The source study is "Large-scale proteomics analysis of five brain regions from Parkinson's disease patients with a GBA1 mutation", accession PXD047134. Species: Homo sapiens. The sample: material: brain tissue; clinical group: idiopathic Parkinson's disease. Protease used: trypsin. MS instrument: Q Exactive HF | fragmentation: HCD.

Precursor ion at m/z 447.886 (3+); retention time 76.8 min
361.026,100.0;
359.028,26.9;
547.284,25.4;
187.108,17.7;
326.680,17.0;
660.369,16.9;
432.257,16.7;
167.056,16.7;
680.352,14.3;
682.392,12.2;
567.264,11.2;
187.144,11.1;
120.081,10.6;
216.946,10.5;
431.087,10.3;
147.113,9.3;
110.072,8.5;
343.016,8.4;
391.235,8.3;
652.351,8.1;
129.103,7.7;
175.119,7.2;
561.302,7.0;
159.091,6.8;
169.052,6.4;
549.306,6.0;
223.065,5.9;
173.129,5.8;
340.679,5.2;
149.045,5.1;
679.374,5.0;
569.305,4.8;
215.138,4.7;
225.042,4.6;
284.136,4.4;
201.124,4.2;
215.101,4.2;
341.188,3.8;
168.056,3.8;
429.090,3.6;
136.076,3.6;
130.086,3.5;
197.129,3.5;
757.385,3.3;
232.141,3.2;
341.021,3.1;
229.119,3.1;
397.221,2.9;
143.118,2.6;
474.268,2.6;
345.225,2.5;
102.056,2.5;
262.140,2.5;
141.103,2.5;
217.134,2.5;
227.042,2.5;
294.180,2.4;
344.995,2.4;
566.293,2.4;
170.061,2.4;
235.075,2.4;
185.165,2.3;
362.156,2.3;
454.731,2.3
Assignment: PAHNSTDLDPFK, 50%; or anything else, 50%
Measured neutral mass: 1340.636 Da
Fragment assignments: 110.072 is imm(H), 120.081 is imm(F), 129.103 is y1-H2O, 130.086 is y1-NH3, 141.103 is a2, 147.113 is y1, 294.180 is y2, 362.156 is b7 2+, 391.235 is y3